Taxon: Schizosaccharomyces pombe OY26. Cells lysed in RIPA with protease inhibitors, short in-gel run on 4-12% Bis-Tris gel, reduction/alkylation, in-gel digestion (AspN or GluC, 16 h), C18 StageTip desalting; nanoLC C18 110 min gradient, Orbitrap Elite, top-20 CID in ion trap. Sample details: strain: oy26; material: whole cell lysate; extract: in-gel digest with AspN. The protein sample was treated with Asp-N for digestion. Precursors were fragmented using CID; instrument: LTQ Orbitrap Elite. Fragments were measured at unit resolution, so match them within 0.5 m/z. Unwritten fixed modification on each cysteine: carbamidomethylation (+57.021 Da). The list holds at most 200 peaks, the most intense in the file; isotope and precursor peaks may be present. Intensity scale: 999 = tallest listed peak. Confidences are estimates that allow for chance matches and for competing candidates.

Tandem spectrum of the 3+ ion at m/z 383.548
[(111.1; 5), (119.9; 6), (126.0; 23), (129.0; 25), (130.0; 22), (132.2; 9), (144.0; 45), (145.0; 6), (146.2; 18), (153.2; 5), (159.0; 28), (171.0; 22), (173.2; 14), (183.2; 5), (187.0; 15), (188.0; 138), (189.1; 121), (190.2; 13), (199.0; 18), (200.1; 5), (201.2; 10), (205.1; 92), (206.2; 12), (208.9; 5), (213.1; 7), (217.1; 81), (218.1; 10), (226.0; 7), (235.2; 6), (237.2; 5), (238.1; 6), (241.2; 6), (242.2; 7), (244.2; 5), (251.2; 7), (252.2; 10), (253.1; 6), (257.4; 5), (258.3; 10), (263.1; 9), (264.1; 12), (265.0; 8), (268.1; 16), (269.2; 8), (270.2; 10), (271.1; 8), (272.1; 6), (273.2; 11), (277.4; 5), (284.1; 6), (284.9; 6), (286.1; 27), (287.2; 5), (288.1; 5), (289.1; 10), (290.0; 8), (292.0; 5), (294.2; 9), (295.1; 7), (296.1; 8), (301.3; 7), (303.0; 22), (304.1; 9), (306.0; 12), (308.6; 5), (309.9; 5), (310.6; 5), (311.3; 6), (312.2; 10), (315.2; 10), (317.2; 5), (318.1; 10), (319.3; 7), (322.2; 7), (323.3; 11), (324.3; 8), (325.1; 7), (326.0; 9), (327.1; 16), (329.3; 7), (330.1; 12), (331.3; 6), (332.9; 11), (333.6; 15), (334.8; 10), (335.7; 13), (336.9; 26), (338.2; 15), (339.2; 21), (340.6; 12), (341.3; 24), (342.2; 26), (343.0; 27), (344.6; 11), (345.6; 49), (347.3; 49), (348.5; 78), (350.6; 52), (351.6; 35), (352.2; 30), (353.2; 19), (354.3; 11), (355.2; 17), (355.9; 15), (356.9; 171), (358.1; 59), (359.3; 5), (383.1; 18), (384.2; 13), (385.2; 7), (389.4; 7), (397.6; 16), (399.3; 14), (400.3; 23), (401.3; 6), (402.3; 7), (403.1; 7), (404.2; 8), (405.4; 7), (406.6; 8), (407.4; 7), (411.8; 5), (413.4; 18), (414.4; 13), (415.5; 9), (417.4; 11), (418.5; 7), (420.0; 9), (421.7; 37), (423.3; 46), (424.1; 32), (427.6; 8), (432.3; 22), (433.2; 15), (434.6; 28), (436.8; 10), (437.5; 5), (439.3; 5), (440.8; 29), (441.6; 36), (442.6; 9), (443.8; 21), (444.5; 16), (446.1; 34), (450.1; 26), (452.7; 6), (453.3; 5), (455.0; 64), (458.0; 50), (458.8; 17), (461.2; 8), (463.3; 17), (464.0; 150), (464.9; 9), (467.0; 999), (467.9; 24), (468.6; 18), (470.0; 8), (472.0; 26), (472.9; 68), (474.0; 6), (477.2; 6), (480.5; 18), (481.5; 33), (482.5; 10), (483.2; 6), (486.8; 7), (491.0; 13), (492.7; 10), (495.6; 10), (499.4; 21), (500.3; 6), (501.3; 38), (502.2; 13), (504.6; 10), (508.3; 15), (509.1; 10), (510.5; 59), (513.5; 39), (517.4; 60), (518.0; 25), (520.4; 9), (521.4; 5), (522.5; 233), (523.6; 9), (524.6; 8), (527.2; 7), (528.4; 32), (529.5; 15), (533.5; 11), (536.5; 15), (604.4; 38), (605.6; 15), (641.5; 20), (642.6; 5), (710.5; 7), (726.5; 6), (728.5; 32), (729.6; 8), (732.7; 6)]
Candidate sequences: {"DTSLKAKSLW": 0.99}
PTMs: none | Elemental formula: C52H85N13O16 | Calculated mass: 1147.6237 Da | Share of listed intensity explained: 32% | Backbone bonds with an ion: 4 of 9 | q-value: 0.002 | Protein match: Pumilio homology domain family member 6 (puf6, Q9UU76) | Location: 128-137 | Species: Schizosaccharomyces pombe | Observed mass: 1147.622 Da | Order taken from the database: D1-T2, L4-K5, A6-L9
Interpreted peaks: 159.0 = imm(W), 188.0 = y(1)-NH3, 205.1 = y(1), 217.1 = b(2), 286.1 = b(3)-H2O, 423.3 = y(7)²⁺, 464.0 = b(9)-H2O²⁺, 467.0 = y(8)²⁺, 604.4 = y(5)